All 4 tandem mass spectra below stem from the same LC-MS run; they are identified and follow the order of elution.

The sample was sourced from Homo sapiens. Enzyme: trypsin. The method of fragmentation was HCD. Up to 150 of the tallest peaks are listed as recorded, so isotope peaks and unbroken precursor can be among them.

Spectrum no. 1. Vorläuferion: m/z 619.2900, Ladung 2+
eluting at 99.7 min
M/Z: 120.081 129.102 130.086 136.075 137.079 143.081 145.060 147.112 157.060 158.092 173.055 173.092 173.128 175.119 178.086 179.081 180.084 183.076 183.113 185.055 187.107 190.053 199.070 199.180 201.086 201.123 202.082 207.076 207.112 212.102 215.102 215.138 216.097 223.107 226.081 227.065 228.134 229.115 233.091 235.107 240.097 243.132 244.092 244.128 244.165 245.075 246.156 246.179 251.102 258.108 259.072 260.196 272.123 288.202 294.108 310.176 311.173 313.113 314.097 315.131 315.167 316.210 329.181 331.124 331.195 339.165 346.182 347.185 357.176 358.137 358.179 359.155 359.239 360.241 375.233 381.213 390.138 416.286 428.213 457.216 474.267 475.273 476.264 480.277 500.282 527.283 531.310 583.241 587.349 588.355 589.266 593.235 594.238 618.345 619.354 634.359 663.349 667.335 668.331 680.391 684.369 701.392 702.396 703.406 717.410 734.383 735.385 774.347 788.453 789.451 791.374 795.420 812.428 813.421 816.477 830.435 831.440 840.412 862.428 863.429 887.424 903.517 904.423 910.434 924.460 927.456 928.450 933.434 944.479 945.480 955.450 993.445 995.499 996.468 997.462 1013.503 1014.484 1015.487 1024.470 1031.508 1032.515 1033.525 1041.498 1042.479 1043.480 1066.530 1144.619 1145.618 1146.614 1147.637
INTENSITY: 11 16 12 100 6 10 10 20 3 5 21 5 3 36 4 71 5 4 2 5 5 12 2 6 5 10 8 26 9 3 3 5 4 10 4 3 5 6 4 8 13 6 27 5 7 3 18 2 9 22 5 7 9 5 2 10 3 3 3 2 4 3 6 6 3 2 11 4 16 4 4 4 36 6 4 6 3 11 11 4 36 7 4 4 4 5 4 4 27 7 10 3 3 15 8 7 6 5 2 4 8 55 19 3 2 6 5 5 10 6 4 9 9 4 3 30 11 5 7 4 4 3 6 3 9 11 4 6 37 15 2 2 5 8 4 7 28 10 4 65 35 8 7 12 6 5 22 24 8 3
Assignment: (+43.01)-YSNENLDLAR (confidence 99%)
Modified residues: carbamylation on the N-terminus | Monoisotopic mass: 1236.5735 Da | Bond coverage: 9 of 9 | Order not shown by the fragments: none
Fragment assignments: 175.12 y1 | 246.16 y2 | 359.24 y3 | 474.27 y4 | 587.35 y5 | 701.39 y6 | 830.44 y7 | 944.48 y8 | 1031.51 y9 | 207.08 b1 | 294.11 b2 | 158.09 y1-NH3 | 684.37 y6-NH3 | 812.43 y7-H2O | 927.46 y8-NH3 | 1013.50 y9-H2O | 1014.48 y9-NH3 | 390.14 b3-H2O | 179.08 a1 | 202.08 int. SN | 216.10 int. NE-CO | 226.08 int. NE-H2O | 228.13 int. NL | 244.09 int. NE | 313.11 int. SNE-H2O | 331.12 int. SNE | 339.17 int. ENL-H2O | 357.18 int. ENL | 358.14 int. NEN | 136.08 Y immonium | 137.08 Y immonium iso1 | 180.08 a1 iso1 | 358.18 int. ENL iso1 | 360.24 y3 iso1 | 475.27 y4 iso1 | 588.36 y5 iso1 | 702.40 y6 iso1 | 703.41 y6 iso2 | 831.44 y7 iso1 | 945.48 y8 iso1 | 1015.49 y9-NH3 iso1 | 1032.52 y9 iso1 | 1033.53 y9 iso2

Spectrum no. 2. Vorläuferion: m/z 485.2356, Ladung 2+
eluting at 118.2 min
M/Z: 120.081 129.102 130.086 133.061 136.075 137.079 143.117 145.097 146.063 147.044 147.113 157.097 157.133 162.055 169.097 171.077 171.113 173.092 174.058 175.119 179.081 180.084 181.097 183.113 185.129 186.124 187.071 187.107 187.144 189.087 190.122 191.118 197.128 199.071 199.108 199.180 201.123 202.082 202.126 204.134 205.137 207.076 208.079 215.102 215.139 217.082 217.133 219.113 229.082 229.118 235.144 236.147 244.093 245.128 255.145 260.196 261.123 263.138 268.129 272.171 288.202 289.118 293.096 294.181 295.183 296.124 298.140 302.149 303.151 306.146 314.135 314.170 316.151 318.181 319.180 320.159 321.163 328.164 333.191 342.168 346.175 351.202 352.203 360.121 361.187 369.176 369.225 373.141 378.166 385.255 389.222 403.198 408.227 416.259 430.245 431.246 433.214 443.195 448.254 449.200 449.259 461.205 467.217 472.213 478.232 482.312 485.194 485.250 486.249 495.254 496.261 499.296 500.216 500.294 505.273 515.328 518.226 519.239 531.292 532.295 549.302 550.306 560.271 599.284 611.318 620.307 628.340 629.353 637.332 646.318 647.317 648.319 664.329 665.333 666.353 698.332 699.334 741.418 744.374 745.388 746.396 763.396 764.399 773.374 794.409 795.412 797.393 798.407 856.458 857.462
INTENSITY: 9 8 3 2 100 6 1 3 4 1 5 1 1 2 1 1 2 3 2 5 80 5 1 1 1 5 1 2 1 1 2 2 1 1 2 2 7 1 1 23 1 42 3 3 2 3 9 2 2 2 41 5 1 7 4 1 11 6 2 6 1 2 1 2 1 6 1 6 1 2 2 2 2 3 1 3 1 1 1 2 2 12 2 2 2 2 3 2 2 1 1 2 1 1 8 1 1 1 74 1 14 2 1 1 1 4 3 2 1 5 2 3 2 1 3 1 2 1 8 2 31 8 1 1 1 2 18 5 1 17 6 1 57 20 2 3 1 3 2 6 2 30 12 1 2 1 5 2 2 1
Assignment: (+43.01)-YVDTPFGK (confidence 99%)
Modified residues: carbamylation on the N-terminus | Monoisotopic mass: 968.4603 Da | Bond coverage: 7 of 7 | Order not shown by the fragments: none
Fragment assignments: 147.11 y1 | 204.13 y2 | 351.20 y3 | 448.25 y4 | 549.30 y5 | 664.33 y6 | 763.40 y7 | 207.08 b1 | 306.15 b2 | 129.10 y1-H2O | 130.09 y1-NH3 | 186.12 y2-H2O | 187.11 y2-NH3 | 333.19 y3-H2O | 430.25 y4-H2O | 531.29 y5-H2O | 646.32 y6-H2O | 745.39 y7-H2O | 179.08 a1 | 171.11 int. TP-CO | 181.10 int. TP-H2O | 189.09 int. DT-CO | 199.07 int. DT-H2O | 199.11 int. TP | 215.10 int. VD | 217.08 int. DT | 217.13 int. PF-CO | 245.13 int. PF | 296.12 int. DTP-H2O | 298.14 int. VDT-H2O | 302.15 int. PFG | 314.14 int. DTP | 316.15 int. VDT | 328.16 int. TPF-H2O | 346.18 int. TPF | 403.20 int. TPFG | 461.21 int. DTPF | 120.08 F immonium | 136.08 Y immonium | 137.08 Y immonium iso1 | 180.08 a1 iso1 | 205.14 y2 iso1 | 208.08 b1 iso1 | 303.15 int. PFG iso1 | 352.20 y3 iso1 | 431.25 y4-H2O iso1 | 449.26 y4 iso1 | 532.30 y5-H2O iso1 | 550.31 y5 iso1 | 647.32 y6-H2O iso1 | 648.32 y6-H2O iso2 | 665.33 y6 iso1 | 746.40 y7-H2O iso1 | 764.40 y7 iso1

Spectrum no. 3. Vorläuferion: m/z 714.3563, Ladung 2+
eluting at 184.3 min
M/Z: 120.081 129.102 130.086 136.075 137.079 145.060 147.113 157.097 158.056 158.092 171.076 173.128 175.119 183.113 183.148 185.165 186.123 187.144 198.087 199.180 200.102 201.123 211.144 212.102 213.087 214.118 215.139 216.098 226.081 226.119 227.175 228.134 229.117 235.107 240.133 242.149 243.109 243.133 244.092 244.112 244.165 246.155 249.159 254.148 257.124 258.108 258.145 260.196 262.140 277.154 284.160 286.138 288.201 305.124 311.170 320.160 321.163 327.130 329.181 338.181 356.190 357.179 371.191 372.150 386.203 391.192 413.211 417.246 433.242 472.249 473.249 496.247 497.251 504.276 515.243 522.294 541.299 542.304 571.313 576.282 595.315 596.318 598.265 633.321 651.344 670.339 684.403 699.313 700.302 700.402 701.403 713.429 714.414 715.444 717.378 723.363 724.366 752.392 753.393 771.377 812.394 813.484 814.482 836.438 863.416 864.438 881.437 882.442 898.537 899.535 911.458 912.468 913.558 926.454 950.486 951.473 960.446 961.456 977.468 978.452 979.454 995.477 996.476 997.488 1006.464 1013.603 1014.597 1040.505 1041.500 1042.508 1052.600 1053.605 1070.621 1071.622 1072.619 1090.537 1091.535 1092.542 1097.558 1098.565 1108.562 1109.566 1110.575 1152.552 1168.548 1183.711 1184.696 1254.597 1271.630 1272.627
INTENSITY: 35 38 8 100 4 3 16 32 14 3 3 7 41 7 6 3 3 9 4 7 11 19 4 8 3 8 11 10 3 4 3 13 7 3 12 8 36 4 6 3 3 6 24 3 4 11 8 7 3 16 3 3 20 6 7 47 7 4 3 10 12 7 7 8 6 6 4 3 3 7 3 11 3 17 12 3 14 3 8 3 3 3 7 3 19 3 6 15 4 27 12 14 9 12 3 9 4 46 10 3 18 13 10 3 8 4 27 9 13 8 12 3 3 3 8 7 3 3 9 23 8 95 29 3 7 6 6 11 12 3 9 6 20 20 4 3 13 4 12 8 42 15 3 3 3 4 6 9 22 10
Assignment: (+43.01)-LYLNETFSELR (confidence 99%)
Modified residues: carbamylation on the N-terminus | Monoisotopic mass: 1426.7092 Da | Bond coverage: 10 of 10 | Order not shown by the fragments: none
Fragment assignments: 175.12 y1 | 288.20 y2 | 417.25 y3 | 504.28 y4 | 651.34 y5 | 752.39 y6 | 881.44 y7 | 995.48 y8 | 1108.56 y9 | 1271.63 y10 | 157.10 b1 | 320.16 b2 | 433.24 b3 | 158.09 y1-NH3 | 863.42 y7-H2O | 977.47 y8-H2O | 978.45 y8-NH3 | 1091.54 y9-NH3 | 1254.60 y10-NH3 | 129.10 a1 | 215.14 int. EL-CO | 216.10 int. NE-CO | 226.08 int. NE-H2O | 228.13 int. LN | 235.11 int. FS | 243.13 int. EL | 244.09 int. NE | 249.16 int. YL-CO | 277.15 int. YL | 357.18 int. LNE | 120.08 F immonium | 136.08 Y immonium | 137.08 Y immonium iso1 | 321.16 b2 iso1 | 753.39 y6 iso1 | 882.44 y7 iso1 | 979.45 y8-NH3 iso1 | 996.48 y8 iso1 | 1092.54 y9-NH3 iso1 | 1109.57 y9 iso1 | 1110.58 y9 iso2 | 1272.63 y10 iso1

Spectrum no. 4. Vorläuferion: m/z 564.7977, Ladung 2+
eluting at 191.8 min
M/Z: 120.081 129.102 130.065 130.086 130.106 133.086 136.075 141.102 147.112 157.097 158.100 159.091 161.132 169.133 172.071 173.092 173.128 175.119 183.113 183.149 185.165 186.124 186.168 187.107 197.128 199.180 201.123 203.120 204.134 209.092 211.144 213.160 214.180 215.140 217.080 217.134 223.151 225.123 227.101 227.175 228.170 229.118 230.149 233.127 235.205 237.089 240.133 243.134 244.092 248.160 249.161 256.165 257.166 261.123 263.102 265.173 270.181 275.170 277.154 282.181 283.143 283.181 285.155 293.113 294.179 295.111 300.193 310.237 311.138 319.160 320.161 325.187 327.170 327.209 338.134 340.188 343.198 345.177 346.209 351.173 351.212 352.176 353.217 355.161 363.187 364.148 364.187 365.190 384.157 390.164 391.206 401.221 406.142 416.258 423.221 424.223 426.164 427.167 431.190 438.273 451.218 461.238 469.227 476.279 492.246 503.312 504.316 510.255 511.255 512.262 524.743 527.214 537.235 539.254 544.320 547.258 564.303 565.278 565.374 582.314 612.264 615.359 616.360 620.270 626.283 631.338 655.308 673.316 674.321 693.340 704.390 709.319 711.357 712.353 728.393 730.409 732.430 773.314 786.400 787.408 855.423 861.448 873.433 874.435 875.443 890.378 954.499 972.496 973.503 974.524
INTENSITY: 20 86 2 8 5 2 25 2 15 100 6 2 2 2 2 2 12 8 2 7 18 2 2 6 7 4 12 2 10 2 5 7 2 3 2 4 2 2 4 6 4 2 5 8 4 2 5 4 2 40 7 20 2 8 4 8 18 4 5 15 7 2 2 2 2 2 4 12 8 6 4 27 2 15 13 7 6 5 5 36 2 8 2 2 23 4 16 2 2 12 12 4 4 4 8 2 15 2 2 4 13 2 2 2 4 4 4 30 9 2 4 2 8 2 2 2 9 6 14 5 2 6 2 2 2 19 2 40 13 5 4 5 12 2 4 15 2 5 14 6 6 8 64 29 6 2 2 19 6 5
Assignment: (+43.01)-LVSLYFDTK (confidence 99%)
Modified residues: carbamylation on the N-terminus | Monoisotopic mass: 1127.5863 Da | Bond coverage: 8 of 8 | Order not shown by the fragments: none
Fragment assignments: 147.11 y1 | 248.16 y2 | 363.19 y3 | 510.26 y4 | 673.32 y5 | 786.40 y6 | 873.43 y7 | 972.50 y8 | 157.10 b1 | 256.17 b2 | 343.20 b3 | 130.09 y1-NH3 | 230.15 y2-H2O | 345.18 y3-H2O | 492.25 y4-H2O | 655.31 y5-H2O | 855.42 y7-H2O | 954.50 y8-H2O | 325.19 b3-H2O | 438.27 b4-H2O | 129.10 a1 | 228.17 a2 | 173.13 int. SL-CO | 183.11 int. SL-H2O | 187.11 int. VS | 201.12 int. SL | 217.08 int. DT | 249.16 int. LY-CO | 263.10 int. FD | 277.15 int. LY | 282.18 int. VSL-H2O | 283.14 int. YF-CO | 300.19 int. VSL | 311.14 int. YF | 364.15 int. FDT | 364.19 int. SLY | 424.22 int. LYF | 426.16 int. YFD | 511.26 int. SLYF | 527.21 int. YFDT | 120.08 F immonium | 136.08 Y immonium | 130.11 a1 iso1 | 158.10 b1 iso1 | 257.17 b2 iso1 | 365.19 int. SLY iso1 | 427.17 int. YFD iso1 | 512.26 int. SLYF iso1 | 674.32 y5 iso1 | 787.41 y6 iso1 | 874.44 y7 iso1 | 875.44 y7 iso2 | 973.50 y8 iso1